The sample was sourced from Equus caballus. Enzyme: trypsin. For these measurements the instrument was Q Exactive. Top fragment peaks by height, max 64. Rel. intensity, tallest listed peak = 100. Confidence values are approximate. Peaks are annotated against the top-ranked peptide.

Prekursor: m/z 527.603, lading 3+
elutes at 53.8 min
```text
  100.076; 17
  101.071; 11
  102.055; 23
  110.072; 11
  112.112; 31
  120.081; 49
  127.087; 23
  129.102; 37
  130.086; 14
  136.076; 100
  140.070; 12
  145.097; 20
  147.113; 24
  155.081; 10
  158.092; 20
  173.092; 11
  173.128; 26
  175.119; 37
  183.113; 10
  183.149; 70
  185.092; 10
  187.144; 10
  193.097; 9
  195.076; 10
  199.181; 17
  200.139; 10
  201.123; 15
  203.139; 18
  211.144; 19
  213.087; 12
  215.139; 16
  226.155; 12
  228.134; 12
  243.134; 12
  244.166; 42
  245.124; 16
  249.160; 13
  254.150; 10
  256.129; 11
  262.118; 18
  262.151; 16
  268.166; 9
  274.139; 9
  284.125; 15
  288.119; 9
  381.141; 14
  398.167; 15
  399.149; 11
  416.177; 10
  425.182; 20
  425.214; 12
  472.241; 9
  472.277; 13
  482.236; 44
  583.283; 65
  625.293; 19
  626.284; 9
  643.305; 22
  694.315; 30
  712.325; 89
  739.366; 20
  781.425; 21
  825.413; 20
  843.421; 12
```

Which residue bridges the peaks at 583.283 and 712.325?
For a gap of 129.042, the match is glutamate (E), with residue mass 129.043.

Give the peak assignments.
175.12 → y(1)+ +R
262.15 → y(2)+ +S
425.21 → y(3)+ +Y
482.24 → y(4)+ +G
583.28 → y(5)+ +T
712.33 → y(6)+ +E
825.41 → y(7)+ +L
416.18 → b(4)+
643.31 → b(6)+ +LN
245.12 → y(2)-NH3+
694.32 → y(6)-H2O+
398.17 → b(4)-H2O+
399.15 → b(4)-NH3+
625.29 → b(6)-H2O+
626.28 → b(6)-NH3+
739.37 → b(7)-NH3+
101.07 → a(1)+
158.09 → a(2)+
187.14 → internal TL-CO
200.14 → internal LN-CO
215.14 → internal TL
228.13 → internal LN
243.13 → internal LE
288.12 → internal GET
102.06 → imm. E
136.08 → imm. Y

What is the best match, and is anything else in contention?
QGETLNLLETGYSR
Probability: 99%

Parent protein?
Extracellular matrix protein 1 (ECM1, F6QYS3), residues 228 to 241.

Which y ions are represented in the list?
y1, y2, y3, y4, y5, y6 and y7.

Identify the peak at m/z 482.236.
The signal at m/z 482.236 corresponds to y(4)+, namely the last 4 residues (GYSR), charge 1+.